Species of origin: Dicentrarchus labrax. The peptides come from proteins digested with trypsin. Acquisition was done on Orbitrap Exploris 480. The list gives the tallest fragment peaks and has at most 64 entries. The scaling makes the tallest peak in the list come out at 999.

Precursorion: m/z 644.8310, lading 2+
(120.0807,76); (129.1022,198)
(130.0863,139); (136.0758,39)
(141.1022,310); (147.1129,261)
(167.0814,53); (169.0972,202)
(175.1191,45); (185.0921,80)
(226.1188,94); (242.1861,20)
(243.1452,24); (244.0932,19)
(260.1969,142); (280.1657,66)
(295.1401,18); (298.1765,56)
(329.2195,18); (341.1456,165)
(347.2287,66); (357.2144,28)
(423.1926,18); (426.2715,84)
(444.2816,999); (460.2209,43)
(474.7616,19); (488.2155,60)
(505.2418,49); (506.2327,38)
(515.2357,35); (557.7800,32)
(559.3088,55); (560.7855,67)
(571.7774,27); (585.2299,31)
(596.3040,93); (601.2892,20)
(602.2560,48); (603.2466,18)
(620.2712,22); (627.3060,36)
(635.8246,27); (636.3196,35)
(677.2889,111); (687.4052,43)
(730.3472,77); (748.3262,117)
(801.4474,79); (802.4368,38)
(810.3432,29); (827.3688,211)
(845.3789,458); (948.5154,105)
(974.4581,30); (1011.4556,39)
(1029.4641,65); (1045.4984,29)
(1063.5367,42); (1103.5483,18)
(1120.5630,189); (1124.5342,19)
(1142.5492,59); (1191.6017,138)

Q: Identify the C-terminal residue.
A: Lysine, i.e. K.

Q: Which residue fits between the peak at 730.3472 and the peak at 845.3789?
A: The spacing comes out at 115.0317. That corresponds to aspartate (D), residue mass 115.0269.

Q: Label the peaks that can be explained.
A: 120.08: Imm-F; 129.10: y1-H2O; 130.09: y1-NH3; 141.10: a2; 147.11: y1; 167.08: int PS-H2O; 169.10: b2; 185.09: int PS; 226.12: b3; 242.19: y2-H2O; 243.15: int NK; 244.09: int AGD; 260.20: y2; 280.17: int PSI-H2O; 298.18: int PSI; 329.22: y3-H2O; 341.15: b4; 347.23: y3; 423.19: b8^2+; 426.27: y4-H2O; 444.28: y4; 460.22: a5; 474.76: y8^2+; 488.22: b5; 505.24: int DFNK; 506.23: b10-H2O^2+; 515.24: b10^2+; 559.31: y5; 560.79: y10^2+; 571.78: b11^2+; 585.23: b6-NH3; 596.30: y11^2+; 602.26: b6; 635.82: p-H2O^2+; 636.32: p-NH3^2+; 687.41: y6; 730.35: b7; 801.45: y7; 827.37: b8-H2O; 845.38: b8; 948.52: y8; 1011.46: b10-H2O; 1029.46: b10; 1063.54: y9; 1120.56: y10; 1124.53: b11-H2O; 1142.55: b11; 1191.60: y11

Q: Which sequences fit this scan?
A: PAGDFNKDPSIK
Match confidence: almost certain